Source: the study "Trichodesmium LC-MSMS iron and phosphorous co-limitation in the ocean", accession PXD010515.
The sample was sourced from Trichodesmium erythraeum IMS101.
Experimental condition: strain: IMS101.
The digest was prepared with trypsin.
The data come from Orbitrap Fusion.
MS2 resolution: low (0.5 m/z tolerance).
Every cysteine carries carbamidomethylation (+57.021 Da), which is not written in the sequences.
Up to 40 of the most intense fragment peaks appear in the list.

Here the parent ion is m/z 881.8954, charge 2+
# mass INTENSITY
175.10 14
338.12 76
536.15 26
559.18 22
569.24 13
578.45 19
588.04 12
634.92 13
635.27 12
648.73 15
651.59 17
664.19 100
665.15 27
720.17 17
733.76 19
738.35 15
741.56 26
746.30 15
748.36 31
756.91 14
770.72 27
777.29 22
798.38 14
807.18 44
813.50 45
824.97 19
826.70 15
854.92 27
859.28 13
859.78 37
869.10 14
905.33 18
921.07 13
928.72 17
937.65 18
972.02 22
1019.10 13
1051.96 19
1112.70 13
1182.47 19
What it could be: {"FGDNFYNQIPGGDYR": "99%"}
Mods: none
Calculated mass: 1761.7747 Da
Share of listed intensity explained: 30%
Bond coverage: 6 of 14
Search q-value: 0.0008
Measured neutral mass: 1761.776 Da
Stretches of unproven order: F1-F5, Y6-N7, P10-D13
Fragment ions:
ion	m/z
y1	175.10
y2	338.12
y6	664.19
y6 isotope	665.15
y7	777.29
y8	905.33
y10	1182.47